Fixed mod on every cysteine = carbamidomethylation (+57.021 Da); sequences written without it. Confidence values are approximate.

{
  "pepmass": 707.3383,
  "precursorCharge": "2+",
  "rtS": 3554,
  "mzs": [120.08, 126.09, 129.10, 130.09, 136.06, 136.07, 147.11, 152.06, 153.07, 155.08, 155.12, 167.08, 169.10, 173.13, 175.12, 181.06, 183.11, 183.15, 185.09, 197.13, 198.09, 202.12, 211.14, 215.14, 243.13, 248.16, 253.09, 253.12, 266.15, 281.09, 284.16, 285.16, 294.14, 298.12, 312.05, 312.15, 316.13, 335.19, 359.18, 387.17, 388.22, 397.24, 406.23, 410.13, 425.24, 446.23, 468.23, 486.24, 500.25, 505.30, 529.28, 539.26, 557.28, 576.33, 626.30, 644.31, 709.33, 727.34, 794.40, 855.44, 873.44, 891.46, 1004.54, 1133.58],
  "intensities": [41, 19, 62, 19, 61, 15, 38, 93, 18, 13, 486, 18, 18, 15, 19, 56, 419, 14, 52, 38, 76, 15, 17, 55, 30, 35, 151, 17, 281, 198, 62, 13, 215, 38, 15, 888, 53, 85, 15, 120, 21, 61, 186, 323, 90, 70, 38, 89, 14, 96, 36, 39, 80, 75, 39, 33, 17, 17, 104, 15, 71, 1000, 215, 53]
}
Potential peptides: {"S[+79.9663]IELPSMAVASTK": 0.99}
Monoisotopic mass: 1412.6622 Da; Matched intensity: 71%; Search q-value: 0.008; Species: Mus musculus; Cleavage: one end was not made by the enzyme
Matched peaks:
y1-H2O 129.10
y1-NH3 130.09
y1 147.11
PS-H2O internal 167.08
b2-H3PO4 183.11
LP-CO internal 183.15
PS internal 185.09
LP internal 211.14
IE-CO internal 215.14
IE internal 243.13
y2 248.16
a2 253.09
b2 281.09
PSM-H2O internal 298.12
b3-H3PO4 312.15
PSM internal 316.13
y3 335.19
PSMA internal 387.17
y4-H2O 388.22
y4 406.23
b3 410.13
b4-H3PO4 425.24
y9++ 446.23
PSMAV internal 486.24
y5 505.30
PSMAVA internal 557.28
y6 576.33
y8 794.40
y9-H2O 873.44
y9 891.46
y10 1004.54
y11 1133.58

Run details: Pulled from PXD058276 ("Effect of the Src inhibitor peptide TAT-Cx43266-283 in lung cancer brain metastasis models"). The sample was obtained from Mus musculus. Experimental condition: extract: phosphopeptides (titanium dioxide enrichment). The proteins had been digested by trypsin. Run on Q Exactive.